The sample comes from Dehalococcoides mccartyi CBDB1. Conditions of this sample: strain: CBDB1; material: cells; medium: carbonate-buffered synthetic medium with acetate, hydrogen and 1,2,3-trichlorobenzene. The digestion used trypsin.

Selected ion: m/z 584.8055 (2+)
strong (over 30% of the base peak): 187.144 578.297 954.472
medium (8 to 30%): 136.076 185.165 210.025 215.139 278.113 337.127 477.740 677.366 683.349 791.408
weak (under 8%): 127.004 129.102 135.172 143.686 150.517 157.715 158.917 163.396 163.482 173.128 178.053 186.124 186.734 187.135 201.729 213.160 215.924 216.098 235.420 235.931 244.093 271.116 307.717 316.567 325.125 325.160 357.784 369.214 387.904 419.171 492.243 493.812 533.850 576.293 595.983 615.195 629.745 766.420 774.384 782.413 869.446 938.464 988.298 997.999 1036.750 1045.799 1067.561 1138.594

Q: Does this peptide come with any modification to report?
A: Yes. What should be reported: carbamidomethylation on C8.

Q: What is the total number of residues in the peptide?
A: Its length is 10 residues.

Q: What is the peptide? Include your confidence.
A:
* TIYNVGTC[+57.0215]LK | very strong

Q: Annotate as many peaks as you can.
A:
578.30 → y5
677.37 → y6 +V
791.41 → y7 +N
954.47 → y8 +Y
477.74 → y8^2
1067.56 → y9 +I
215.14 → b2 +TI
492.24 → b4 +YN
129.10 → y1-18
774.38 → y7-17
187.14 → a2
576.29 → prec-17^2
278.11 → int YN
136.08 → imm. Y

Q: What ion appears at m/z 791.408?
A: The peak at m/z 791.408 is the ion y7, which here means the last 7 residues (NVGTCLK), charge 1+.

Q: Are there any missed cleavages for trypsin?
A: There are none.